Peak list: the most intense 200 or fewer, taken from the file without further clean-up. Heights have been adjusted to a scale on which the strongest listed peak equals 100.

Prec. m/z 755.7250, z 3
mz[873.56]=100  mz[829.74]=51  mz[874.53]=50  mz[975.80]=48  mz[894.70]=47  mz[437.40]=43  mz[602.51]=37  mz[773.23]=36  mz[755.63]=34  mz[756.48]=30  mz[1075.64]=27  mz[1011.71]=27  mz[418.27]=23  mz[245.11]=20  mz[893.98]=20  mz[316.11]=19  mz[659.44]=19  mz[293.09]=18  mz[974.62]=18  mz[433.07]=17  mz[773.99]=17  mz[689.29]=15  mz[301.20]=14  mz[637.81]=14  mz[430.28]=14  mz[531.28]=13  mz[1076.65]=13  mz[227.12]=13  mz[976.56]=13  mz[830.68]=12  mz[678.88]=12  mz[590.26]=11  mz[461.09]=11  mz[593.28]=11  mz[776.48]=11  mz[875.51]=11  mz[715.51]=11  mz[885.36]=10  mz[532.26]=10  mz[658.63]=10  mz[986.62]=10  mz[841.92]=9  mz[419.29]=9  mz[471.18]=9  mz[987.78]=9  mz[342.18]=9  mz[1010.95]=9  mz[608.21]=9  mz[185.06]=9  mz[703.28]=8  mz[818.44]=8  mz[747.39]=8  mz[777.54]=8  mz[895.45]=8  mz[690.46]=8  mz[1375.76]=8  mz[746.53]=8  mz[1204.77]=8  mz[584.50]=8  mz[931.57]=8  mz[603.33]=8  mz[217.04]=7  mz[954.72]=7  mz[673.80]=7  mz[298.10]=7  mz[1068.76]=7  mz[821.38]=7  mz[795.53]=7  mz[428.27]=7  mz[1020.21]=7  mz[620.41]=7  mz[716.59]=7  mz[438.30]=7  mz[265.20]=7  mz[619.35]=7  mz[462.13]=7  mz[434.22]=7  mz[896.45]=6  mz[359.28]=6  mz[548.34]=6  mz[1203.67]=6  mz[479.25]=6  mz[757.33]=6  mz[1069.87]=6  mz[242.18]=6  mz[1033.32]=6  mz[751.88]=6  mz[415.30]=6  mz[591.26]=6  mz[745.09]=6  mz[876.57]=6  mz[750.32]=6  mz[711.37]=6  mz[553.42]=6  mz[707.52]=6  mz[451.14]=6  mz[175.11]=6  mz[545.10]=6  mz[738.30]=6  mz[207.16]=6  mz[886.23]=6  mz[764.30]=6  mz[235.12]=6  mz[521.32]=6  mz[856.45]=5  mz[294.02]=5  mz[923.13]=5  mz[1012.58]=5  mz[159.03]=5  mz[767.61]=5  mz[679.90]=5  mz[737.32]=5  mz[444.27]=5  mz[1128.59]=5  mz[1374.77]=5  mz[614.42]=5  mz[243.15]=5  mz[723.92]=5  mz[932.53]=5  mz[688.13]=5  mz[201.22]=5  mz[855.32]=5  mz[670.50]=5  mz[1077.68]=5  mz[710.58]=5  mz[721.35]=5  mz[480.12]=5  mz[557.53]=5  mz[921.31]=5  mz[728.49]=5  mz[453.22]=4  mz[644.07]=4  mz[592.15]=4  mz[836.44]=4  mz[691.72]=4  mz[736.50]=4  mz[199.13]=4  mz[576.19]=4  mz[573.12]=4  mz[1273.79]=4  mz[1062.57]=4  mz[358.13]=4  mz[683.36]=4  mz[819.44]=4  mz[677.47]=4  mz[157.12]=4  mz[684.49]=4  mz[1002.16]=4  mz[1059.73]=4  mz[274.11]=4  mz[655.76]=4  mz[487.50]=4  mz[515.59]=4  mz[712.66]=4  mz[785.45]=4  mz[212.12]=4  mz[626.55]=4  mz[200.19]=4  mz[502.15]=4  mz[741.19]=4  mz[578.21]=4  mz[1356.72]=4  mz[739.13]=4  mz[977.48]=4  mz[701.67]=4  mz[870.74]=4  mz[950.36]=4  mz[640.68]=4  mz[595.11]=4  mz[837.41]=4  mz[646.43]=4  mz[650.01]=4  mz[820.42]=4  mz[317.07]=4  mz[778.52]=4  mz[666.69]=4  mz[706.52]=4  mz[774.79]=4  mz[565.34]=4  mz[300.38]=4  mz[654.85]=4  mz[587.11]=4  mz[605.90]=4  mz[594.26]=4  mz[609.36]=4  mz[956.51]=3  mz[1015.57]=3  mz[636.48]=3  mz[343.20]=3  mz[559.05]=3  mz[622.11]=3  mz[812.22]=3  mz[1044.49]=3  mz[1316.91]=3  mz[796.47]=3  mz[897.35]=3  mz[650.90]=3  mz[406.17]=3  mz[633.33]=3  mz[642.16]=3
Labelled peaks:
175.11  y1
418.27  y4
531.28  y5
689.29  y7
776.48  y8
873.56  y9
437.40  y9(2+)
974.62  y10
1075.64  y11
1203.67  y12
715.51  y14(2+)
773.23  y15(2+)
829.74  y16(2+)
893.98  y17(2+)
975.80  y18(2+)
1010.95  y19(2+)
245.11  b2
316.11  b3
479.25  b4
608.21  b5
721.35  b6
836.44  b7
1062.57  b9
227.12  b2-18
590.26  b5-18
703.28  b6-18
818.44  b7-18
602.51  y12(2+) or y6
637.81  b11-17(2+) or b11-18(2+)
419.29  y4 13C
609.36  b5 13C
690.46  y7 13C
819.44  b7-18 13C
874.53  y9 13C
1076.65  y11 13C
Peptide call: EDAYELDLLKTTPSSALGSVR (prob. 0.99)
Elemental formula: C98H161N25O36; Monoisotopic mass: 2264.1536 Da; Mass error: -0.2 ppm; Explained intensity: 39%; Bond coverage: 15 of 20; Measured neutral mass: 2264.153 Da

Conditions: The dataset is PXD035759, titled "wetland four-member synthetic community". The sample: organism: Ruminiclostridium cellulolyticum + Desulfovibrio vulgaris + Methanospirillum hungatei + Methanosaeta concilii; strain: H10 + Hildenborough + JF-1 + GP6; material: cells (quad-culture cell pellet); medium: modified VM medium with 10 g/L cellulose. Enzymatic digestion was performed using trypsin. The instrument was LTQ Orbitrap Elite, and the fragmentation method was HCD. Fragment tolerance: 0.5 m/z.